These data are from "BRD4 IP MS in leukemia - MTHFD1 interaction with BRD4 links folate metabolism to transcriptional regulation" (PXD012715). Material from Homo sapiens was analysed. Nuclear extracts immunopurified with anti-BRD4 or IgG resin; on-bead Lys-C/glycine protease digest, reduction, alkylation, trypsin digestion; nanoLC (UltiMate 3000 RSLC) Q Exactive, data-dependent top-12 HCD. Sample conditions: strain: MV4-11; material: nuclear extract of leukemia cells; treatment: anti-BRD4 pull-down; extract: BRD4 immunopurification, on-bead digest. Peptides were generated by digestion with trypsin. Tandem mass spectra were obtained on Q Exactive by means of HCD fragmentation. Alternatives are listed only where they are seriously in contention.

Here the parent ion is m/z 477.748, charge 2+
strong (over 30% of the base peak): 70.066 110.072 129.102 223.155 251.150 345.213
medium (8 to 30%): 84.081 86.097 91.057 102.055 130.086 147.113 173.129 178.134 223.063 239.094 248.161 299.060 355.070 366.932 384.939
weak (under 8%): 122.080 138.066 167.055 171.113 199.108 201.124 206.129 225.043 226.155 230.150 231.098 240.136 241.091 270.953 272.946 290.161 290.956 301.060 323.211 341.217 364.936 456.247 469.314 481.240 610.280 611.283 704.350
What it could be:
1. HLTEEPTK | 98%
Modified residues: none; Theoretical neutral mass: 953.4818 Da; Matched intensity: 67%; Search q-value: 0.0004; Protein match: Activity-dependent neuroprotector homeobox protein (ADNP, Q9H2P0); Position in protein: 940-947; Neutral mass: 953.481 Da; Cleavage: one end was not made by the enzyme; Order not shown by the fragments: H1-L2, T3-E4
Annotation: 147.11 (y(1)) | 248.16 (y(2)) | 345.21 (y(3)) | 704.35 (y(6)) | 251.15 (b(2)) | 481.24 (b(4)) | 610.28 (b(5)) | 129.10 (y(1)-H2O) | 130.09 (y(1)-NH3) | 230.15 (y(2)-H2O) | 456.25 (y(4)-H2O) | 223.16 (a(2)) | 171.11 (internal PT-CO) | 199.11 (internal PT) | 231.10 (internal TE) | 70.07 (immonium P) | 84.08 (immonium K-NH3) | 86.10 (immonium L/I) | 102.06 (immonium E) | 110.07 (immonium H)